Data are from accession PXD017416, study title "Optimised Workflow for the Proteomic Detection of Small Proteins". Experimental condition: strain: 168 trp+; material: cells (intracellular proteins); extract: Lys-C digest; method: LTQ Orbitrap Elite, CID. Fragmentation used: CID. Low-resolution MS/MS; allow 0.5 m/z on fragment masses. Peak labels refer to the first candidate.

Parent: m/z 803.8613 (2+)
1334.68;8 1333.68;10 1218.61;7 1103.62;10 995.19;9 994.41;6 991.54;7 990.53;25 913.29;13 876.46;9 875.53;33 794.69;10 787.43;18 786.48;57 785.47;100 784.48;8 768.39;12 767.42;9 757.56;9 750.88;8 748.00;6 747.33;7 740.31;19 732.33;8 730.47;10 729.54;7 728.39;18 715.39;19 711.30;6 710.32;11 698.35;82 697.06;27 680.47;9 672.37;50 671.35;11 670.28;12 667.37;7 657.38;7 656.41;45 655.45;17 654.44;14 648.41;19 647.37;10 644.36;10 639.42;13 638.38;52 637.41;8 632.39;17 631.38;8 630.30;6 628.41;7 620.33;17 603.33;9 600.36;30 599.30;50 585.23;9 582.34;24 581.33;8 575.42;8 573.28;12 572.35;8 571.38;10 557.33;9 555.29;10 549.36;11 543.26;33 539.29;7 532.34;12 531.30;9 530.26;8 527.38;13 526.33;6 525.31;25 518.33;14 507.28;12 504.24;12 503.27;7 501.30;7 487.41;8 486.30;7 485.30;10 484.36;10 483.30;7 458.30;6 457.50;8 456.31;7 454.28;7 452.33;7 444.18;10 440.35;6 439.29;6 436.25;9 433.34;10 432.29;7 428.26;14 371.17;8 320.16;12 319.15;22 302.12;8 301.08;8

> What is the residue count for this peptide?
The peptide is 14 residues long.

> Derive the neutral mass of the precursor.
1605.708 Da, the result of (m/z minus 1.00728) times 2.

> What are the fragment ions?
371.17 (b3-18), 428.26 (y4), 504.24 (b4), 527.38 (y5), 599.30 (b5-18), 637.41 (y6-18), 638.38 (y6-17), 639.42 (y6-17 isotope), 655.45 (y6), 667.37 (y12^2+), 732.33 (b6), 747.33 (y13^2+), 875.53 (y8), 876.46 (y8 isotope), 990.53 (y9), 991.54 (y9 isotope), 1103.62 (y10), 1218.61 (y11), 1333.68 (y12), 1334.68 (y12 isotope)

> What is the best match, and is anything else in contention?
* LC[Carbamidomethyl]DDLDGYQVSGHK, 99%